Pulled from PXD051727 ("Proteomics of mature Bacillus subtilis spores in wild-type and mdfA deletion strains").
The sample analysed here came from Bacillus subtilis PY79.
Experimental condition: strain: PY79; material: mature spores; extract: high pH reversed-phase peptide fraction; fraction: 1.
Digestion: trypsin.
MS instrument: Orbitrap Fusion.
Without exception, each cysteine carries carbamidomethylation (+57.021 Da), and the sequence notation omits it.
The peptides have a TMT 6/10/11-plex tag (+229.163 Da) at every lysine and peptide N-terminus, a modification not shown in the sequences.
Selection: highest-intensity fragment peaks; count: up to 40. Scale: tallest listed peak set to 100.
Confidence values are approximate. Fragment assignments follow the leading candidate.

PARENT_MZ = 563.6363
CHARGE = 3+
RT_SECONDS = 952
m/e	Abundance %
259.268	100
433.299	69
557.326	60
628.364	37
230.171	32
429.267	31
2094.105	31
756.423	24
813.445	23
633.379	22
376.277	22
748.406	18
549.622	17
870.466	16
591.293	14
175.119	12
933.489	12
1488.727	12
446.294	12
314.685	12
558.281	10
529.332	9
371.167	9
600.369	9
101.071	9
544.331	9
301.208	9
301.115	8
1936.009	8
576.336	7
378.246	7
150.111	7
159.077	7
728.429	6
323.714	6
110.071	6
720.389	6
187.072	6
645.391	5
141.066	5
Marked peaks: [(376.277, "y1"), (433.299, "y2"), (633.379, "y4"), (748.406, "y5"), (933.489, "y8"), (301.208, "b1"), (429.267, "b2"), (557.326, "b3"), (628.364, "b4"), (756.423, "b5"), (813.445, "b6"), (870.466, "b7"), (544.331, "y3-H2O"), (558.281, "y10-NH3^2"), (529.332, "a3"), (600.369, "a4"), (728.429, "a5"), (159.077, "internal AN[+0.9840]-CO"), (187.072, "internal AN[+0.9840]"), (301.115, "internal GGAN[+0.9840]"), (101.071, "immonium Q"), (230.171, "intact tag")]
Assignment: AQQAQGGAN[+0.9840]AEGK
Est. probability: 0.99
Modifications: deamidation on N9 | Calculated mass: 1687.8895 Da | Error: -1.4 ppm | Cleavages seen: 11 of 12 | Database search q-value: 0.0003 | Protein's organism: Bacillus subtilis